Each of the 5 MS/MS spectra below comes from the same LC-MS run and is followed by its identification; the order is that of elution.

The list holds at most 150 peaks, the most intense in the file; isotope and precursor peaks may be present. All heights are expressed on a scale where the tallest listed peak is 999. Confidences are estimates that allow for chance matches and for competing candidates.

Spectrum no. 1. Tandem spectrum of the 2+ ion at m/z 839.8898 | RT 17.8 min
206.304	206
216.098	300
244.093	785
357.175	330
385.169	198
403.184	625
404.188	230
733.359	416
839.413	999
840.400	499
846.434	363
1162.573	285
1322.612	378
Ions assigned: [(733.359, "y6"), (846.434, "y7 +I"), (1162.573, "y10 +TTN"), (1322.612, "y11 +C[Carbamidomethyl]"), (244.093, "b2 +NE"), (357.175, "b3 +I"), (216.098, "a2")]
Rank 1: NEIC[Carbamidomethyl]TTNISNEQQK [fairly confident, 90%]
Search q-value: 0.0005

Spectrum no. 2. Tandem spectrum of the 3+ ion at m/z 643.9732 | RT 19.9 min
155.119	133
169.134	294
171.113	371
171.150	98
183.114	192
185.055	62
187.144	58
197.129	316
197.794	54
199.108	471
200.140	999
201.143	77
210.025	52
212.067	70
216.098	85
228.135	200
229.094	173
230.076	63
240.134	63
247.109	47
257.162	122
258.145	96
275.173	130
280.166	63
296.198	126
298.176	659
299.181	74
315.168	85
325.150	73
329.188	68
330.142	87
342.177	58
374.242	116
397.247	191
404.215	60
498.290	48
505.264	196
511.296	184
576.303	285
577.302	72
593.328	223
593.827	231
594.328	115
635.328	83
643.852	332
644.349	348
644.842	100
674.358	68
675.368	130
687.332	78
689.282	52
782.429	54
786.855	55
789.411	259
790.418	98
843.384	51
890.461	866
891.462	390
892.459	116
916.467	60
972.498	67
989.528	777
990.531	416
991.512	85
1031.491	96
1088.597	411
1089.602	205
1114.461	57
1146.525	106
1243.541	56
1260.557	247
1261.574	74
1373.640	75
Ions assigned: [(374.242, "y3 +NIK"), (511.296, "y4 +H"), (674.358, "y5 +Y"), (916.467, "y7 +NQ"), (1031.491, "y8 +D"), (1146.525, "y9 +D"), (1260.557, "y10 +N"), (1373.640, "y11 +L"), (687.332, "y11^2"), (228.135, "b2 +NI"), (342.177, "b3 +N"), (1243.541, "y10-NH3"), (843.384, "y14-NH3^2"), (325.150, "b3-NH3"), (200.140, "a2"), (330.142, "internal NNT"), (201.143, "a2 iso1")]
Rank 1: NINNTLNDDNQYHNIK [confident, 99%]
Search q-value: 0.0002
Likely co-fragmented peptide: TPVVTNVATEQK [z=2] - b2 199.108, y2 275.173, b3 298.176, b4 397.247, y3 404.215, b5 498.290, y4 505.264, y5 576.303, y6 675.368, y7 789.411, y8 890.461, y9 989.528, y10 1088.597

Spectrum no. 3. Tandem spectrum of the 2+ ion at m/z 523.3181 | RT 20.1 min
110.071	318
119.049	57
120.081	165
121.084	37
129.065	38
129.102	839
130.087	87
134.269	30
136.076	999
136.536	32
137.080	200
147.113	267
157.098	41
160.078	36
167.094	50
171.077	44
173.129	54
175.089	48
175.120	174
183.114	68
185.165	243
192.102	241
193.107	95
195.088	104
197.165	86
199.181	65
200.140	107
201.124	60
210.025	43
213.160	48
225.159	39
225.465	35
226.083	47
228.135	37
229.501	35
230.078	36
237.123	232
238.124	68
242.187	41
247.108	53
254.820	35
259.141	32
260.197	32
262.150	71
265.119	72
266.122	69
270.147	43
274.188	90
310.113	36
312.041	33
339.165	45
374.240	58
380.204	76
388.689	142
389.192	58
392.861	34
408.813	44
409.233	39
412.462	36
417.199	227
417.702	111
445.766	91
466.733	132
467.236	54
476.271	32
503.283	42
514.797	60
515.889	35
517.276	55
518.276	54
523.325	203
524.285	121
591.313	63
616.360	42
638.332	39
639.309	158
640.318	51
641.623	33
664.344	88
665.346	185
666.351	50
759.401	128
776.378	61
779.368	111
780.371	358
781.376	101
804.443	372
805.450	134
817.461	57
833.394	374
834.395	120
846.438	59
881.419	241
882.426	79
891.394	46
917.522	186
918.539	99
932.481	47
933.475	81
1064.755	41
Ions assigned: [(147.113, "y1 +K"), (260.197, "y2 +L"), (374.240, "y3 +N"), (503.283, "y4 +E"), (616.360, "y5 +I"), (804.443, "y7 +ST"), (917.522, "y8 +L"), (242.187, "b2 +KL"), (129.102, "y1-H2O"), (130.087, "y1-NH3"), (225.159, "b2-NH3"), (514.797, "parent-NH3^2"), (805.450, "y7 iso1")]
Rank 1: KLSTIENLK [fairly confident, 90%]
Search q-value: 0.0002

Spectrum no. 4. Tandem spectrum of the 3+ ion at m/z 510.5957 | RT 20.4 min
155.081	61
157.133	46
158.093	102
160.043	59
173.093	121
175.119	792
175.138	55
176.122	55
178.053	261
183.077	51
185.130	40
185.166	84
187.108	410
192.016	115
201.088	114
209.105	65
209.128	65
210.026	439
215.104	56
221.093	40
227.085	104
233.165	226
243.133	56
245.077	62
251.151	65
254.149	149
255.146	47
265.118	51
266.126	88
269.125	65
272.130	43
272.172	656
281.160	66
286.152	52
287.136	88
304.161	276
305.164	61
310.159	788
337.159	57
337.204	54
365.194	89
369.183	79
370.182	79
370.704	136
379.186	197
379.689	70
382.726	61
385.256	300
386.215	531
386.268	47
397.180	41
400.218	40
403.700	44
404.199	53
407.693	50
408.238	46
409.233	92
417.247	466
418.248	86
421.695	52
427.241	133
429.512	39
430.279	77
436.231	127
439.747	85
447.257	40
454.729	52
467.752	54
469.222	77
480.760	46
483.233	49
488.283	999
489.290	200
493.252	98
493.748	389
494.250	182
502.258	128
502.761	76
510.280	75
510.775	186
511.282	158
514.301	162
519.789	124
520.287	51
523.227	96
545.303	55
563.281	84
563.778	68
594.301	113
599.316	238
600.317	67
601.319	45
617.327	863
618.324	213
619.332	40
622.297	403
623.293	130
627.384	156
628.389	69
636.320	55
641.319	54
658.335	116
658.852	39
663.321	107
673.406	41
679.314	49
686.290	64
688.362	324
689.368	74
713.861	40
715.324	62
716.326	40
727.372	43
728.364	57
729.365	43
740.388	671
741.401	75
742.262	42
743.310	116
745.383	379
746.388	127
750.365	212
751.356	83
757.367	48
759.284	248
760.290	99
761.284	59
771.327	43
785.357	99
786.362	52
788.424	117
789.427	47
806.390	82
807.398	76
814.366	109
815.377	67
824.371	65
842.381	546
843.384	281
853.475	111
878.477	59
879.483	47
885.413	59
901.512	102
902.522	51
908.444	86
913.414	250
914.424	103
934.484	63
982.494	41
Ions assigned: [(175.119, "y1 +R"), (430.279, "y4 +GVV"), (545.303, "y5 +D"), (673.406, "y6 +K"), (337.204, "y6^2"), (788.424, "y7 +D"), (901.512, "y8 +I"), (519.789, "y9^2 +H"), (658.335, "y11^2 +NY"), (215.104, "b2 +DV"), (158.093, "y1-NH3"), (187.108, "a2"), (176.122, "y1 iso1"), (520.287, "y9^2 iso1"), (789.427, "y7 iso1"), (902.522, "y8 iso1")]
Rank 1: DVNYHIDKDGVVR [fairly confident, 90%]
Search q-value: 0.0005

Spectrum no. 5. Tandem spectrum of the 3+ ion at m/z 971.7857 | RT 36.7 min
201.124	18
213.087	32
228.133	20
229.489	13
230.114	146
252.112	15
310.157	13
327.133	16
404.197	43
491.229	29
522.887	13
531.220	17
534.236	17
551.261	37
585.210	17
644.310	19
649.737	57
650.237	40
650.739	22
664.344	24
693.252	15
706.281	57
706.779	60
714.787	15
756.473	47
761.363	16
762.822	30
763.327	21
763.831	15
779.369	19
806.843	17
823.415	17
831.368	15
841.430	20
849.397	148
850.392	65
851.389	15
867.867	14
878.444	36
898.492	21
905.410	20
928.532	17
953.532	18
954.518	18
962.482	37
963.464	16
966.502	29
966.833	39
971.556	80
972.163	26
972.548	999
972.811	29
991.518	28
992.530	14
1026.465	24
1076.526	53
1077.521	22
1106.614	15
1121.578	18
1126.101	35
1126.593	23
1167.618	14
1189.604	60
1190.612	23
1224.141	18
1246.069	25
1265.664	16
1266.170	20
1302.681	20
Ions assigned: [(404.197, "y3 +PC[Carbamidomethyl]K"), (491.229, "y4 +S"), (849.397, "y7 +PFN"), (962.482, "y8 +I"), (1076.526, "y9 +N"), (1189.604, "y10 +I"), (1302.681, "y11 +I"), (841.430, "y14^2 +HEL"), (201.124, "b2 +LS"), (327.133, "internal PDN"), (1077.521, "y9 iso1"), (1190.612, "y10 iso1")]
Rank 1: LSPDNC[Carbamidomethyl]ESDVDHELIINIPFNSPC[Carbamidomethyl]K [fairly confident, 90%]
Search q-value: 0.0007

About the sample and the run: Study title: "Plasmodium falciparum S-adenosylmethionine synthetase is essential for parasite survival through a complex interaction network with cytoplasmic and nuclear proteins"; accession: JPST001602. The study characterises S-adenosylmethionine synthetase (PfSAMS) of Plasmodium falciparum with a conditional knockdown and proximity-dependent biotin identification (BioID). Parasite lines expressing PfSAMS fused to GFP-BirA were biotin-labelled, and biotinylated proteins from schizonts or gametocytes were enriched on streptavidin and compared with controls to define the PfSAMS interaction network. Recorded for this sample: organism: Plasmodium falciparum; strain: NF54; extract: streptavidin pull-down of biotinylated proteins; method: nanoLC-MS/MS Orbitrap Exploris 480 DDA positive mode. Digestion: trypsin. How were the ions fragmented? By HCD.